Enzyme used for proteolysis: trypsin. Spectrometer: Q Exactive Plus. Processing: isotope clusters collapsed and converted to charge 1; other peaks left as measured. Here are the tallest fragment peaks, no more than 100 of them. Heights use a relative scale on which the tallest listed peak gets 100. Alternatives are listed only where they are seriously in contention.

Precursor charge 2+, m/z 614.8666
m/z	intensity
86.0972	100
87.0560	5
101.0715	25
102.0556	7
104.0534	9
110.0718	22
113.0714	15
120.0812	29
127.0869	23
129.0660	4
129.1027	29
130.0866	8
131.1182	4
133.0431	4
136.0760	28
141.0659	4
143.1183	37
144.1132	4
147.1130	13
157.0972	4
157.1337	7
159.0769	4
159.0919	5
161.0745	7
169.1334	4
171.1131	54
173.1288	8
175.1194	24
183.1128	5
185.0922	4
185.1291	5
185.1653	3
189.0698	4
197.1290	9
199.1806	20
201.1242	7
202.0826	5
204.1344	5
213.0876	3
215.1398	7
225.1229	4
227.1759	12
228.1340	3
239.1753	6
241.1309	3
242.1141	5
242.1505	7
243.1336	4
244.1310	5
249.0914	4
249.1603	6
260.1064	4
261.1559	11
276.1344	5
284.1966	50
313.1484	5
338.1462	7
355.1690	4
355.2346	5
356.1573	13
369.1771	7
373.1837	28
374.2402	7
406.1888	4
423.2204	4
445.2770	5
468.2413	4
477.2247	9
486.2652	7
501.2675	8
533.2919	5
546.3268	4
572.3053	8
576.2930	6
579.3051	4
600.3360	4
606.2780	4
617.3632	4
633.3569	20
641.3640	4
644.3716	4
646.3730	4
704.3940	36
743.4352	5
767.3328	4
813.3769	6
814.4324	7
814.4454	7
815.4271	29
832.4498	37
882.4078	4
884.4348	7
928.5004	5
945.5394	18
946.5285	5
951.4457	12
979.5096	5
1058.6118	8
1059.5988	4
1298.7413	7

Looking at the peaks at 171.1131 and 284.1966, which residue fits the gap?
Measured gap 113.0835 versus residue mass 113.0841: a match to leucine or isoleucine (L/I).

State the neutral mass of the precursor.
The value is 1227.719 Da, the product of (m/z − 1.00728) and 2.

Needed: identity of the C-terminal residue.
Lysine (K)

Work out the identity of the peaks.
L/I immonium	86.0972
b2	171.1131
b3	284.1966
a2	143.1183
y8	832.4498
y7	704.3940
y1-H2O	129.1027
y8-NH3	815.4271
Q immonium	101.0715
int(LL-CO)	199.1806
y6	633.3569
y9	945.5394
y1	147.1130
int(LL)	227.1759
y2	261.1559
y10	1058.6118
y1-NH3	130.0866
y8-H2O	814.4454
int(LQ)	242.1505
int(AL-CO)	157.1337
y3	374.2402
y4	445.2770
int(AL)	185.1291
N immonium	87.0560
int(LLQ)	355.2346
y2-NH3	244.1310
y5	546.3268
int(AS)	159.0769
int(AS-H2O)	141.0659
int(LN)	228.1340

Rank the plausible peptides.
AVLLQASTALNK
Confidence: 0.99
Competing matches: none close

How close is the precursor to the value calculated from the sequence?
Since the calculated m/z is 614.8666, the error works out to 0.0 ppm.

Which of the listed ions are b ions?
b2 and b3.

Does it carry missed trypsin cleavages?
Missed sites: 0.